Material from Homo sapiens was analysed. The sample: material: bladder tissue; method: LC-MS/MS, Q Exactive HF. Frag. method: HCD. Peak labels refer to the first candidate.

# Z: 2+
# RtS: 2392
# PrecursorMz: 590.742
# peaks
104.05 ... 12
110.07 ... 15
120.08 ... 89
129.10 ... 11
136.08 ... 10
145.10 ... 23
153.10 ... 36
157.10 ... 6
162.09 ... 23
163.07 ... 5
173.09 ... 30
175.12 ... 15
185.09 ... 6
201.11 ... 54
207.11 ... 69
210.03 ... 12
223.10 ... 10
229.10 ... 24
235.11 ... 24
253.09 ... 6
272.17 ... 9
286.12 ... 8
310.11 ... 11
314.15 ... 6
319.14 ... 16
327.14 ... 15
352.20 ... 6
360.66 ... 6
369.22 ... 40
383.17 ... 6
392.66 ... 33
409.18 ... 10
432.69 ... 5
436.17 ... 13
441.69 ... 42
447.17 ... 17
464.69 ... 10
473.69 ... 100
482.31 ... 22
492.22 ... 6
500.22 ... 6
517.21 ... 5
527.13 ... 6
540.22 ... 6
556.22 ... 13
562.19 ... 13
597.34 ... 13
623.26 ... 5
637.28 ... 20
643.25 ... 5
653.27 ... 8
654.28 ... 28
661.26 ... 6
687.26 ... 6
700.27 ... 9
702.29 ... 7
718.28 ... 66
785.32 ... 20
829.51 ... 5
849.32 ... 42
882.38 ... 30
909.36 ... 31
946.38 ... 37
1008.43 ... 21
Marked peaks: y9++ (473.69) | immonium F (120.08) | a2 (207.11) | y7 (718.28) | internal PM-CO (201.11) | y9-CH4SO++ (441.69) | y8 (849.32) | y9 (946.38) | y9-CH4SO (882.38) | y7-CH4SO (654.28) | b2 (235.11) | internal PM (229.10) | internal PMGVDH (637.28) | y8-CH4SO (785.32) | y4 (447.17) | immonium H (110.07) | y5 (562.19) | immonium M (104.05) | y3 (310.11) | internal GV-CO (129.10) | y9-H2O++ (464.69) | internal GVDH (409.18) | y7-H2O (700.27) | internal PMG (286.12) | internal PMGVD (500.22) | b3-H2O (314.15) | y4-CH4SO (383.17) | internal SP (185.09) | y6 (661.26) | internal GV (157.10) | internal DH (253.09) | y10++ (517.21) | y2 (163.07) | y6-H2O (643.25)
Sequence: FSPMGVDHM[Oxidation]SG
Confidence: 99%
Runners-up: -
PTMs: oxidation on M9 | Backbone bonds with an ion: 9 of 10 | Organism: Homo sapiens | Precursor neutral mass: 1179.469 Da